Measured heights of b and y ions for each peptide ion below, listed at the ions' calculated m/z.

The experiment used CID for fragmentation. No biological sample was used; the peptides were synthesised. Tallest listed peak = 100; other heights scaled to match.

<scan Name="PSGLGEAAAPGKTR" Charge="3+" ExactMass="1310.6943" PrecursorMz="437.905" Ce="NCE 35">
<peakList>
<pt mz="175.119" intensity="3" ion="y1"/>
<pt mz="185.092" intensity="8" ion="b2"/>
<pt mz="242.114" intensity="4" ion="b3"/>
<pt mz="276.167" intensity="3" ion="y2"/>
<pt mz="279.672" intensity="76" ion="y5^2+"/>
<pt mz="315.190" intensity="16" ion="y6^2+"/>
<pt mz="350.709" intensity="5" ion="y7^2+"/>
<pt mz="355.198" intensity="7" ion="b4"/>
<pt mz="386.227" intensity="16" ion="y8^2+"/>
<pt mz="404.262" intensity="5" ion="y3"/>
<pt mz="412.219" intensity="10" ion="b5"/>
<pt mz="450.749" intensity="2" ion="y9^2+"/>
<pt mz="461.283" intensity="15" ion="y4"/>
<pt mz="479.259" intensity="40" ion="y10^2+"/>
<pt mz="518.775" intensity="2" ion="b12^2+"/>
<pt mz="535.801" intensity="7" ion="y11^2+"/>
<pt mz="541.262" intensity="14" ion="b6"/>
<pt mz="558.336" intensity="96" ion="y5"/>
<pt mz="564.312" intensity="59" ion="y12^2+"/>
<pt mz="569.299" intensity="4" ion="b13^2+"/>
<pt mz="607.828" intensity="100" ion="y13^2+"/>
<pt mz="612.299" intensity="29" ion="b7"/>
<pt mz="629.373" intensity="13" ion="y6"/>
<pt mz="683.336" intensity="24" ion="b8"/>
<pt mz="700.410" intensity="7" ion="y7"/>
<pt mz="754.373" intensity="9" ion="b9"/>
<pt mz="771.447" intensity="3" ion="y8"/>
</peakList>
</scan>

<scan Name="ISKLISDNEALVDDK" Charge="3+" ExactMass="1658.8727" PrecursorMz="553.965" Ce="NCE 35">
<peakList>
<pt mz="201.123" intensity="6" ion="b2"/>
<pt mz="238.621" intensity="2" ion="y4^2+"/>
<pt mz="262.140" intensity="22" ion="y2"/>
<pt mz="278.197" intensity="2" ion="b5^2+"/>
<pt mz="295.163" intensity="9" ion="y5^2+"/>
<pt mz="329.218" intensity="4" ion="b3"/>
<pt mz="330.682" intensity="7" ion="y6^2+"/>
<pt mz="377.167" intensity="42" ion="y3"/>
<pt mz="379.226" intensity="8" ion="b7^2+"/>
<pt mz="395.203" intensity="5" ion="y7^2+"/>
<pt mz="436.248" intensity="6" ion="b8^2+"/>
<pt mz="442.302" intensity="12" ion="b4"/>
<pt mz="452.225" intensity="16" ion="y8^2+"/>
<pt mz="476.235" intensity="100" ion="y4"/>
<pt mz="500.769" intensity="76" ion="b9^2+"/>
<pt mz="509.738" intensity="7" ion="y9^2+"/>
<pt mz="536.288" intensity="65" ion="b10^2+"/>
<pt mz="555.386" intensity="2" ion="b5"/>
<pt mz="589.319" intensity="94" ion="y5"/>
<pt mz="592.830" intensity="23" ion="b11^2+"/>
<pt mz="609.796" intensity="6" ion="y11^2+"/>
<pt mz="642.419" intensity="13" ion="b6"/>
<pt mz="660.356" intensity="87" ion="y6"/>
<pt mz="699.877" intensity="19" ion="b13^2+"/>
<pt mz="730.386" intensity="22" ion="y13^2+"/>
<pt mz="757.445" intensity="14" ion="b7"/>
<pt mz="773.902" intensity="30" ion="y14^2+"/>
<pt mz="789.399" intensity="9" ion="y7"/>
<pt mz="871.488" intensity="4" ion="b8"/>
<pt mz="903.442" intensity="11" ion="y8"/>
<pt mz="1000.531" intensity="5" ion="b9"/>
<pt mz="1071.568" intensity="14" ion="b10"/>
<pt mz="1105.501" intensity="2" ion="y10"/>
</peakList>
</scan>

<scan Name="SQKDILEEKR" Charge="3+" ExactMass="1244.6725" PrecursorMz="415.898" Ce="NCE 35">
<peakList>
<pt mz="152.111" intensity="4" ion="y2^2+"/>
<pt mz="175.119" intensity="19" ion="y1"/>
<pt mz="216.098" intensity="17" ion="b2"/>
<pt mz="216.632" intensity="15" ion="y3^2+"/>
<pt mz="281.153" intensity="6" ion="y4^2+"/>
<pt mz="286.656" intensity="4" ion="b5^2+"/>
<pt mz="303.214" intensity="27" ion="y2"/>
<pt mz="337.695" intensity="21" ion="y5^2+"/>
<pt mz="343.198" intensity="10" ion="b6^2+"/>
<pt mz="344.193" intensity="6" ion="b3"/>
<pt mz="394.237" intensity="85" ion="y6^2+"/>
<pt mz="407.719" intensity="40" ion="b7^2+"/>
<pt mz="432.257" intensity="27" ion="y3"/>
<pt mz="451.751" intensity="33" ion="y7^2+"/>
<pt mz="459.220" intensity="29" ion="b4"/>
<pt mz="472.240" intensity="4" ion="b8^2+"/>
<pt mz="515.798" intensity="100" ion="y8^2+"/>
<pt mz="561.299" intensity="69" ion="y4"/>
<pt mz="572.304" intensity="31" ion="b5"/>
<pt mz="579.828" intensity="4" ion="y9^2+"/>
<pt mz="674.383" intensity="12" ion="y5"/>
<pt mz="685.388" intensity="15" ion="b6"/>
<pt mz="787.467" intensity="4" ion="y6"/>
<pt mz="814.430" intensity="4" ion="b7"/>
<pt mz="902.494" intensity="6" ion="y7"/>
</peakList>
</scan>

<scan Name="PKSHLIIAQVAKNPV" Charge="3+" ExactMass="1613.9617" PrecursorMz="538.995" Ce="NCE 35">
<peakList>
<pt mz="215.139" intensity="27" ion="y2"/>
<pt mz="226.155" intensity="3" ion="b2"/>
<pt mz="282.169" intensity="4" ion="b5^2+"/>
<pt mz="313.187" intensity="2" ion="b3"/>
<pt mz="314.195" intensity="4" ion="y6^2+"/>
<pt mz="329.182" intensity="9" ion="y3"/>
<pt mz="338.711" intensity="15" ion="b6^2+"/>
<pt mz="378.224" intensity="4" ion="y7^2+"/>
<pt mz="395.253" intensity="24" ion="b7^2+"/>
<pt mz="413.743" intensity="6" ion="y8^2+"/>
<pt mz="430.771" intensity="29" ion="b8^2+"/>
<pt mz="450.246" intensity="4" ion="b4"/>
<pt mz="457.277" intensity="13" ion="y4"/>
<pt mz="470.285" intensity="6" ion="y9^2+"/>
<pt mz="494.801" intensity="80" ion="b9^2+"/>
<pt mz="528.314" intensity="43" ion="y5"/>
<pt mz="544.335" intensity="4" ion="b10^2+"/>
<pt mz="563.330" intensity="8" ion="b5"/>
<pt mz="579.853" intensity="14" ion="b11^2+"/>
<pt mz="627.382" intensity="32" ion="y6"/>
<pt mz="643.901" intensity="34" ion="b12^2+"/>
<pt mz="651.898" intensity="1" ion="y12^2+"/>
<pt mz="676.414" intensity="15" ion="b6"/>
<pt mz="695.414" intensity="3" ion="y13^2+"/>
<pt mz="700.922" intensity="100" ion="b13^2+"/>
<pt mz="749.449" intensity="19" ion="b14^2+"/>
<pt mz="755.441" intensity="10" ion="y7"/>
<pt mz="759.462" intensity="4" ion="y14^2+"/>
<pt mz="789.498" intensity="10" ion="b7"/>
<pt mz="826.478" intensity="7" ion="y8"/>
<pt mz="860.535" intensity="7" ion="b8"/>
<pt mz="939.562" intensity="3" ion="y9"/>
<pt mz="988.594" intensity="3" ion="b9"/>
</peakList>
</scan>

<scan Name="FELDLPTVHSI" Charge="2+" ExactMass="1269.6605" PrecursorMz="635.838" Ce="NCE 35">
<peakList>
<pt mz="277.118" intensity="49" ion="b2"/>
<pt mz="356.193" intensity="9" ion="y3"/>
<pt mz="390.202" intensity="19" ion="b3"/>
<pt mz="455.261" intensity="2" ion="y4"/>
<pt mz="497.782" intensity="6" ion="y9^2+"/>
<pt mz="505.229" intensity="41" ion="b4"/>
<pt mz="526.774" intensity="2" ion="b9^2+"/>
<pt mz="556.309" intensity="5" ion="y5"/>
<pt mz="570.290" intensity="6" ion="b10^2+"/>
<pt mz="618.313" intensity="51" ion="b5"/>
<pt mz="653.362" intensity="100" ion="y6"/>
<pt mz="715.366" intensity="1" ion="b6"/>
<pt mz="766.446" intensity="23" ion="y7"/>
<pt mz="881.473" intensity="29" ion="y8"/>
<pt mz="915.482" intensity="4" ion="b8"/>
<pt mz="994.557" intensity="48" ion="y9"/>
<pt mz="1052.541" intensity="2" ion="b9"/>
</peakList>
</scan>

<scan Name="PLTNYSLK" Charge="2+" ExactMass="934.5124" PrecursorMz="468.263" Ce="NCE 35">
<peakList>
<pt mz="147.113" intensity="8" ion="y1"/>
<pt mz="211.144" intensity="17" ion="b2"/>
<pt mz="260.197" intensity="9" ion="y2"/>
<pt mz="312.192" intensity="4" ion="b3"/>
<pt mz="347.229" intensity="11" ion="y3"/>
<pt mz="426.235" intensity="4" ion="b4"/>
<pt mz="510.292" intensity="5" ion="y4"/>
<pt mz="589.298" intensity="2" ion="b5"/>
<pt mz="624.335" intensity="11" ion="y5"/>
<pt mz="676.330" intensity="10" ion="b6"/>
<pt mz="725.383" intensity="100" ion="y6"/>
<pt mz="789.414" intensity="3" ion="b7"/>
<pt mz="838.467" intensity="19" ion="y7"/>
</peakList>
</scan>

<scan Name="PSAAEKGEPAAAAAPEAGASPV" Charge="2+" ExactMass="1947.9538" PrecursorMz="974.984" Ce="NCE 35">
<peakList>
<pt mz="302.171" intensity="2" ion="y3"/>
<pt mz="456.209" intensity="4" ion="b5"/>
<pt mz="501.267" intensity="6" ion="y6"/>
<pt mz="584.304" intensity="11" ion="b6"/>
<pt mz="611.807" intensity="1" ion="b14^2+"/>
<pt mz="641.325" intensity="2" ion="b7"/>
<pt mz="727.362" intensity="74" ion="y8"/>
<pt mz="760.373" intensity="3" ion="b17^2+"/>
<pt mz="770.368" intensity="42" ion="b8"/>
<pt mz="788.884" intensity="7" ion="b18^2+"/>
<pt mz="798.399" intensity="26" ion="y9"/>
<pt mz="824.402" intensity="16" ion="b19^2+"/>
<pt mz="867.918" intensity="62" ion="b20^2+"/>
<pt mz="869.436" intensity="22" ion="y10"/>
<pt mz="916.445" intensity="2" ion="b21^2+"/>
<pt mz="938.458" intensity="9" ion="b10"/>
<pt mz="940.473" intensity="8" ion="y11"/>
<pt mz="1009.495" intensity="21" ion="b11"/>
<pt mz="1011.511" intensity="6" ion="y12"/>
<pt mz="1080.532" intensity="24" ion="b12"/>
<pt mz="1082.548" intensity="4" ion="y13"/>
<pt mz="1151.569" intensity="43" ion="b13"/>
<pt mz="1179.600" intensity="35" ion="y14"/>
<pt mz="1222.606" intensity="100" ion="b14"/>
<pt mz="1319.659" intensity="1" ion="b15"/>
<pt mz="1365.664" intensity="3" ion="y16"/>
<pt mz="1448.702" intensity="10" ion="b16"/>
<pt mz="1493.759" intensity="2" ion="y17"/>
<pt mz="1519.739" intensity="7" ion="b17"/>
<pt mz="1576.760" intensity="1" ion="b18"/>
<pt mz="1647.797" intensity="8" ion="b19"/>
<pt mz="1734.829" intensity="9" ion="b20"/>
</peakList>
</scan>

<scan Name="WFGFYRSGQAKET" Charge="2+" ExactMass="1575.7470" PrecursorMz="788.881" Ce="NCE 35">
<peakList>
<pt mz="317.164" intensity="1" ion="y6^2+"/>
<pt mz="334.155" intensity="3" ion="b2"/>
<pt mz="377.203" intensity="3" ion="y3"/>
<pt mz="391.176" intensity="3" ion="b3"/>
<pt mz="448.240" intensity="2" ion="y4"/>
<pt mz="600.783" intensity="1" ion="b10^2+"/>
<pt mz="622.307" intensity="12" ion="y11^2+"/>
<pt mz="633.320" intensity="2" ion="y6"/>
<pt mz="664.830" intensity="9" ion="b11^2+"/>
<pt mz="695.841" intensity="10" ion="y12^2+"/>
<pt mz="701.308" intensity="2" ion="b5"/>
<pt mz="720.352" intensity="44" ion="y7"/>
<pt mz="729.352" intensity="100" ion="b12^2+"/>
<pt mz="857.409" intensity="6" ion="b6"/>
<pt mz="876.453" intensity="5" ion="y8"/>
<pt mz="944.441" intensity="3" ion="b7"/>
<pt mz="1001.463" intensity="3" ion="b8"/>
<pt mz="1039.517" intensity="9" ion="y9"/>
<pt mz="1129.521" intensity="10" ion="b9"/>
<pt mz="1186.585" intensity="2" ion="y10"/>
<pt mz="1200.558" intensity="18" ion="b10"/>
<pt mz="1243.607" intensity="16" ion="y11"/>
<pt mz="1328.653" intensity="5" ion="b11"/>
</peakList>
</scan>

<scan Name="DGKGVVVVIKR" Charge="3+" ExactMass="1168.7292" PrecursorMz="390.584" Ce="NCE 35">
<peakList>
<pt mz="175.119" intensity="14" ion="y1"/>
<pt mz="208.653" intensity="11" ion="y3^2+"/>
<pt mz="258.187" intensity="42" ion="y4^2+"/>
<pt mz="278.658" intensity="6" ion="b6^2+"/>
<pt mz="301.151" intensity="3" ion="b3"/>
<pt mz="303.214" intensity="31" ion="y2"/>
<pt mz="307.721" intensity="22" ion="y5^2+"/>
<pt mz="328.192" intensity="11" ion="b7^2+"/>
<pt mz="357.255" intensity="33" ion="y6^2+"/>
<pt mz="358.172" intensity="22" ion="b4"/>
<pt mz="377.727" intensity="14" ion="b8^2+"/>
<pt mz="406.789" intensity="8" ion="y7^2+"/>
<pt mz="416.298" intensity="100" ion="y3"/>
<pt mz="434.269" intensity="3" ion="b9^2+"/>
<pt mz="435.300" intensity="92" ion="y8^2+"/>
<pt mz="457.241" intensity="22" ion="b5"/>
<pt mz="498.316" intensity="6" ion="b10^2+"/>
<pt mz="499.348" intensity="22" ion="y9^2+"/>
<pt mz="515.366" intensity="92" ion="y4"/>
<pt mz="527.858" intensity="11" ion="y10^2+"/>
<pt mz="556.309" intensity="67" ion="b6"/>
<pt mz="614.435" intensity="25" ion="y5"/>
<pt mz="655.377" intensity="39" ion="b7"/>
<pt mz="754.446" intensity="8" ion="b8"/>
</peakList>
</scan>

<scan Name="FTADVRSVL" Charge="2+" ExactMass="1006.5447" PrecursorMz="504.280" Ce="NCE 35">
<peakList>
<pt mz="231.170" intensity="11" ion="y2"/>
<pt mz="249.123" intensity="35" ion="b2"/>
<pt mz="318.202" intensity="1" ion="y3"/>
<pt mz="345.682" intensity="3" ion="b6^2+"/>
<pt mz="380.222" intensity="4" ion="y7^2+"/>
<pt mz="389.198" intensity="3" ion="b7^2+"/>
<pt mz="430.745" intensity="17" ion="y8^2+"/>
<pt mz="435.187" intensity="12" ion="b4"/>
<pt mz="438.732" intensity="48" ion="b8^2+"/>
<pt mz="474.303" intensity="18" ion="y4"/>
<pt mz="534.256" intensity="6" ion="b5"/>
<pt mz="573.372" intensity="22" ion="y5"/>
<pt mz="688.399" intensity="24" ion="y6"/>
<pt mz="690.357" intensity="8" ion="b6"/>
<pt mz="759.436" intensity="100" ion="y7"/>
<pt mz="777.389" intensity="4" ion="b7"/>
<pt mz="860.484" intensity="8" ion="y8"/>
<pt mz="876.457" intensity="18" ion="b8"/>
</peakList>
</scan>

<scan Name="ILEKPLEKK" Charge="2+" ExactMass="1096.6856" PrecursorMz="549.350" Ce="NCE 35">
<peakList>
<pt mz="227.175" intensity="38" ion="b2"/>
<pt mz="275.208" intensity="35" ion="y2"/>
<pt mz="356.218" intensity="19" ion="b3"/>
<pt mz="371.745" intensity="4" ion="y6^2+"/>
<pt mz="404.250" intensity="8" ion="y3"/>
<pt mz="412.250" intensity="4" ion="b7^2+"/>
<pt mz="436.266" intensity="23" ion="y7^2+"/>
<pt mz="476.297" intensity="23" ion="b8^2+"/>
<pt mz="484.313" intensity="23" ion="b4"/>
<pt mz="492.808" intensity="100" ion="y8^2+"/>
<pt mz="517.334" intensity="65" ion="y4"/>
<pt mz="614.387" intensity="77" ion="y5"/>
<pt mz="694.450" intensity="15" ion="b6"/>
<pt mz="742.482" intensity="46" ion="y6"/>
<pt mz="823.492" intensity="100" ion="b7"/>
<pt mz="871.525" intensity="88" ion="y7"/>
<pt mz="951.587" intensity="100" ion="b8"/>
<pt mz="984.609" intensity="8" ion="y8"/>
</peakList>
</scan>

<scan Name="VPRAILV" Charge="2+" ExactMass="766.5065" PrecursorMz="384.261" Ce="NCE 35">
<peakList>
<pt mz="118.086" intensity="13" ion="y1"/>
<pt mz="197.128" intensity="3" ion="b2"/>
<pt mz="231.170" intensity="49" ion="y2"/>
<pt mz="269.179" intensity="8" ion="b5^2+"/>
<pt mz="325.721" intensity="57" ion="b6^2+"/>
<pt mz="334.726" intensity="47" ion="y6^2+"/>
<pt mz="344.254" intensity="3" ion="y3"/>
<pt mz="353.230" intensity="11" ion="b3"/>
<pt mz="424.267" intensity="2" ion="b4"/>
<pt mz="537.351" intensity="74" ion="b5"/>
<pt mz="571.393" intensity="7" ion="y5"/>
<pt mz="650.435" intensity="100" ion="b6"/>
<pt mz="668.445" intensity="23" ion="y6"/>
</peakList>
</scan>